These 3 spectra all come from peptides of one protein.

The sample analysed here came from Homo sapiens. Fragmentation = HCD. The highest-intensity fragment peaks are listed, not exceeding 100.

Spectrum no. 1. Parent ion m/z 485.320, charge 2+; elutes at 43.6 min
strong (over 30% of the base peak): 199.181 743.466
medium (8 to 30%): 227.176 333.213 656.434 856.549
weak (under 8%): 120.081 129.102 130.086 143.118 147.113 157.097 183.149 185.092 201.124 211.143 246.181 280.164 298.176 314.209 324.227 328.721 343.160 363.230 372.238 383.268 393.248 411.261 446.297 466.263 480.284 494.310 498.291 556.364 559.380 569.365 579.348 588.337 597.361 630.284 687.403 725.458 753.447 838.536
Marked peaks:
y1-H2O	129.102
y1-NH3	130.086
y1	147.113
internal-SP-CO	157.097
internal-PL-CO	183.149
internal-SP	185.092
a2	199.181
internal-IS	201.124
internal-PL	211.143
b2	227.176
y2	246.181
internal-ISP-H2O	280.164
internal-ISP	298.176
b3	314.209
internal-PLL	324.227
y6++	328.721
y3	333.213
y7-H2O++	363.230
y7++	372.238
a4	383.268
b4-H2O	393.248
b4	411.261
y4	446.297
y5	559.380
y6	656.434
y7-H2O	725.458
y7	743.466
y8-H2O	838.536
y8	856.549
Potential peptides:
#1 IISPLLSVK - 99%

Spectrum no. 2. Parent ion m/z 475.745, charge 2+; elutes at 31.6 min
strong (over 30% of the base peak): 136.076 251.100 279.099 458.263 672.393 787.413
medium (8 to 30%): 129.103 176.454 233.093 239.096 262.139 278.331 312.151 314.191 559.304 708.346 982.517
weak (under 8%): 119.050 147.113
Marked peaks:
y1-H2O	129.103
imm(Y)	136.076
y1	147.113
a2	251.100
y2	262.139
b2	279.099
y4	458.263
y5	559.304
y6	672.393
y7	787.413
Potential peptides:
#1 YDLTPVDK - 99%

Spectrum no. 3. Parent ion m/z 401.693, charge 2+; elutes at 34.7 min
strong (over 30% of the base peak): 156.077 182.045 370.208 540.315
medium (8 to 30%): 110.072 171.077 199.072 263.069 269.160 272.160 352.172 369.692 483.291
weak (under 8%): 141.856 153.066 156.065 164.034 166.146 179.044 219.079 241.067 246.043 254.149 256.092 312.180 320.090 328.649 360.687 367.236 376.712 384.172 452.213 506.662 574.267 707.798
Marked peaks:
imm(H)	110.072
y1	156.077
b2-CH4SO	199.072
internal-GIT-H2O	254.149
b3-CH4SO	256.092
b2	263.069
y2	269.160
internal-GIT	272.160
b3	320.090
p-CH4SO++	369.692
y3	370.208
y4	483.291
y5	540.315
Potential peptides:
#1 DM(ox)GITLH - 99%

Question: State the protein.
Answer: Sec1 family domain-containing protein 1 (SCFD1, Q8WVM8).

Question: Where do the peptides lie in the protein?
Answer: IISPLLSVK (55-63), DMGITLH (67-73), YDLTPVDK (317-324).

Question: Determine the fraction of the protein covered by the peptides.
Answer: They account for 24 of the protein's 642 residues (4%).